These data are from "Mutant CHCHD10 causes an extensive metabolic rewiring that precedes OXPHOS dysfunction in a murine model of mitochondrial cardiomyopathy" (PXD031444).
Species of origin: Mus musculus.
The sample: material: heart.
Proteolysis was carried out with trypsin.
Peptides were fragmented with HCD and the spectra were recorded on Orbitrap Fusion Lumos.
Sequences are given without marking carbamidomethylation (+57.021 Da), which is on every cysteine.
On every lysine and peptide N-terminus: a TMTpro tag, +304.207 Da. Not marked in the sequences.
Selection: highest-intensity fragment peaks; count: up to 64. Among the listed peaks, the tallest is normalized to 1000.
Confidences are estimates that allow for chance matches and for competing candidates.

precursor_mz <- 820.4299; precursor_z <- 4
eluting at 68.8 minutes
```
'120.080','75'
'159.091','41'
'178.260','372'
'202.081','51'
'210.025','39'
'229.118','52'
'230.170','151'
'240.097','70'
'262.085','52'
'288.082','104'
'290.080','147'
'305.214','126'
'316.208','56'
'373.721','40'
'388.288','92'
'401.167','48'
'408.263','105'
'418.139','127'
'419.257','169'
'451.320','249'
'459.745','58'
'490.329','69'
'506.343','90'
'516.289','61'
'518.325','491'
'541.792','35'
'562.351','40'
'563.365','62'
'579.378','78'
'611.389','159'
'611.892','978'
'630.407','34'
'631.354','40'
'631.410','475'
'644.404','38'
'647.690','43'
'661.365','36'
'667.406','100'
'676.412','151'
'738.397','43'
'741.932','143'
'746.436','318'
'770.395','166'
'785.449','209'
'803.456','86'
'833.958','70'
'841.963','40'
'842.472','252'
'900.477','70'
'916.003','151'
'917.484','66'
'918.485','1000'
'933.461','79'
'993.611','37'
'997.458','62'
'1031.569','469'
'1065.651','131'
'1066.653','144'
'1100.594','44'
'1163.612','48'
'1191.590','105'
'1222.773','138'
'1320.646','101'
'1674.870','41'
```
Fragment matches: y1 +K at 451.320, y2 +Q at 579.378, y3²⁺ +K at 506.343, y4²⁺ +N at 563.365, y5 +P at 1222.773, y5²⁺ at 611.892, y5³⁺ at 408.263, y6²⁺ +E at 676.412, y7²⁺ +M at 741.932, y8²⁺ +S at 785.449, y9²⁺ +N at 842.472, y10²⁺ +F at 916.003, b1 +N at 419.257, b2 +V at 518.325, b3 +I at 631.410, b4 +D at 746.436, b5 +G at 803.456, b6 +D at 918.485, b7 +L at 1031.569, b8 +C at 1191.590, b9 +E at 1320.646, y2-NH3 at 562.351, y6-H2O²⁺ at 667.406, y9-NH3²⁺ at 833.958, b6-H2O at 900.477, a2 at 490.329, a8 at 1163.612, int(NS) at 202.081, int(ID) at 229.118, int(CE-CO) at 262.085, int(DGD) at 288.082, int(CE) at 290.080, int(IDGD) at 401.167, int(CEQ) at 418.139, int(PNK) at 644.404, F immonium at 120.080, tag ion at 305.214
Ranking:
  NVIDGDLCEQFNSMEPNKQK, very high, 99%
Mods: only the fixed ones
Formula: C122[13C]21H231N31[15N]6O45S2
Calculated mass: 3277.6893 Da
Precursor mass error: +0.4 ppm
Share of listed intensity explained: 76%
Backbone bonds with an ion: 19 of 19
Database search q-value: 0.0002
Taxon: Mus musculus
Order taken from the database: none